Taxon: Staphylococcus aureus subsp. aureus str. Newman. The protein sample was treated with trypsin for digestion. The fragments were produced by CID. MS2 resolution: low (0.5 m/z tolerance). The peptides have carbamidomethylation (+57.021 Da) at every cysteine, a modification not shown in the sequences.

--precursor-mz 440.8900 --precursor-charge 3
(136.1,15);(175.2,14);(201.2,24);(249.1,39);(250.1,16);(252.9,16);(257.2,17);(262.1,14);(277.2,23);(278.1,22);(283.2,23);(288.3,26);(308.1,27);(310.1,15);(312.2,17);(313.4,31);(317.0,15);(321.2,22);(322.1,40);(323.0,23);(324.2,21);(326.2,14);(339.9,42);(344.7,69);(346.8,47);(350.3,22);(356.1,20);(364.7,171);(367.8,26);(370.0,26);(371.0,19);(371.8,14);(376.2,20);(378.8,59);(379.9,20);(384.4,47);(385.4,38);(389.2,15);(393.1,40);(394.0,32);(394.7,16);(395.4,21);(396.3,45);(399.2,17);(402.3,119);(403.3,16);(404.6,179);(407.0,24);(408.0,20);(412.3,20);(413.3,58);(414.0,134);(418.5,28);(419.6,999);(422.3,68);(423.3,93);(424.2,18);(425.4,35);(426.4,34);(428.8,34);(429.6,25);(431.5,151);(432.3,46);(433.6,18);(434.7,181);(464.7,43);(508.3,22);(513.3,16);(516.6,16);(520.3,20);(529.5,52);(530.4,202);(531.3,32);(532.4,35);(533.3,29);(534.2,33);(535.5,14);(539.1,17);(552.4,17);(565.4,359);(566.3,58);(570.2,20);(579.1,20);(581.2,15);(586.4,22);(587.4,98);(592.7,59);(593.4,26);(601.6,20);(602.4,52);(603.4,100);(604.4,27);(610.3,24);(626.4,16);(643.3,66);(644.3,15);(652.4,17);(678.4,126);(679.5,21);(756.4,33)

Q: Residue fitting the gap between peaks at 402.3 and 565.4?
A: A gap of 163.1 fits tyrosine (Y), residue mass 163.1.

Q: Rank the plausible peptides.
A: M(ox)NMHILYNLR 95%

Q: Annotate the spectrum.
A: y2 (288.3), b3 (393.1), y3 (402.3), y3 M+1 (403.3), y8(2+) or b4 (530.4), y4 (565.4), y4 M+1 (566.3), y9(2+) (587.4), b5 (643.3), b5 M+1 (644.3), y5 (678.4), y5 M+1 (679.5), b6 (756.4)

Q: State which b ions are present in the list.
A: b3, b5 and b6.

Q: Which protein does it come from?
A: Uncharacterized protein (NWMN_0365, A0A0H3K6X7), residues 1 to 10.